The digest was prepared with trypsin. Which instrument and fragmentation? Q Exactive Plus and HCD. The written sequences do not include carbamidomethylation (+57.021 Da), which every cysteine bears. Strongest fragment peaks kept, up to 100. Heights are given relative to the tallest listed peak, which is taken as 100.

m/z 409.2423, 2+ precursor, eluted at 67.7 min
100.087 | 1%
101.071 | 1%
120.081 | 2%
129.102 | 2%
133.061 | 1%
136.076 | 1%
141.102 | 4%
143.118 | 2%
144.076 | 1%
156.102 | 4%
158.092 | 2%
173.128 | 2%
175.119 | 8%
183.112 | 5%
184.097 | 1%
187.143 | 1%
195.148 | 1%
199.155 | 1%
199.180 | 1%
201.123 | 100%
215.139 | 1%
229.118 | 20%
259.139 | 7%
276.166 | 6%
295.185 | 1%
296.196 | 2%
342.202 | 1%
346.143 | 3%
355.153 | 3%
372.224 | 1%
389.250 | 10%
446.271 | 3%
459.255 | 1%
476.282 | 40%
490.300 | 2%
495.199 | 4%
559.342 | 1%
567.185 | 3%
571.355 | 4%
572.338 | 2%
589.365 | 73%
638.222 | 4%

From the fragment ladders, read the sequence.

The neutral mass is 816.470 Da for the 2+ precursor at m/z 409.2423.

y fragments, read from the C-terminus, starting with one water and one proton (19.018):
y1 175.119: +156.101 = R
y2 276.166: +101.047 = T
y3 389.250: +113.084 = L/I
y4 476.282: +87.032 = S
y5 589.365: +113.083 = L/I
Step from the final y ion to the whole peptide (MH+): 228.11 = a gap consistent with D + L/I, or E + V, or M + P

Beginning at a proton (1.007), read the b ions from the N-terminus:
b2 229.118: +228.111 = a gap consistent with D + L/I, or E + V, or M + P
b3 342.202: +113.084 = L/I

From these steps alone: [228.111]LSLTR. L is written for L/I.

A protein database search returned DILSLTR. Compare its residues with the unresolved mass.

DI accounts for the 228.111 gap (calc. 228.111).
Whole peptide: calculated 816.471 Da, measured 816.470.

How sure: secure
Peak labels:
y_1-NH3	158.092
y_1	175.119
int. LT-CO	187.143
a_2	201.123
int. LT	215.139
b_2	229.118
y_2-NH3	259.139
y_2	276.166
y_5^2+	295.185
b_3	342.202
y_3-NH3	372.224
y_3	389.250
y_4-NH3	459.255
y_4	476.282
y_5-H2O	571.355
y_5-NH3	572.338
y_5	589.365